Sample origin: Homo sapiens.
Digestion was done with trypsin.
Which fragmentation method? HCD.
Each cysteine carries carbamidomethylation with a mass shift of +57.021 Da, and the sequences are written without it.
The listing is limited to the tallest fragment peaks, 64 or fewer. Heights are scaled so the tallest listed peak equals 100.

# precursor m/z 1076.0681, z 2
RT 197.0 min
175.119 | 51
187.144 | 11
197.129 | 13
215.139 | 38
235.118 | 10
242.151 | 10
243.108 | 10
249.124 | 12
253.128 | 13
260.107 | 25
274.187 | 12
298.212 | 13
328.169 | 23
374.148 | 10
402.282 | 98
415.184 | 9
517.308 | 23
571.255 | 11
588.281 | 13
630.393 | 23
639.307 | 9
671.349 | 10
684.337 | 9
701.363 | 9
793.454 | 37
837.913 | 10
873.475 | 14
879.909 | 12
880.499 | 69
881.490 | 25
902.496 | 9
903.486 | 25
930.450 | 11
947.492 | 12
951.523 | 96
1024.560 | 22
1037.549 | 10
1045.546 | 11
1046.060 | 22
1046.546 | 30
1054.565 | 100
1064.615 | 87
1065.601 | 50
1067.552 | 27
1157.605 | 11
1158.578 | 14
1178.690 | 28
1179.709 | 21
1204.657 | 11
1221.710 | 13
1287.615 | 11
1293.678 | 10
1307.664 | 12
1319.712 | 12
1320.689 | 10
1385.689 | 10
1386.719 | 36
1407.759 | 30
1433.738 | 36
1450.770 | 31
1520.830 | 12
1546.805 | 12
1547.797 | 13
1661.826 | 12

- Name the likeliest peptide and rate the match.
  LTMQNLNDR[+0.9840]LASYLDKVR (99%)

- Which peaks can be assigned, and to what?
  175.119: y1
187.144: a2
197.129: b2-H2O
215.139: b2
243.108: int QN
260.107: int MQ
274.187: y2
328.169: b3-H2O
374.148: int MQN
402.282: y3
517.308: y4
571.255: b5-NH3
588.281: b5
630.393: y5
684.337: b6-NH3
701.363: b6
793.454: y6
880.499: y7
903.486: y15(2+)
930.450: b8
951.523: y8
1064.615: y9
1067.552: prec-NH3(2+)
1204.657: y10-NH3
1221.710: y10
1319.712: y11-NH3
1433.738: y12-NH3
1450.770: y12
1546.805: y13-NH3
1547.797: y13-NH3+i

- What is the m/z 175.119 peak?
  m/z 175.119, ion y1, the last residue (R), charge 1+.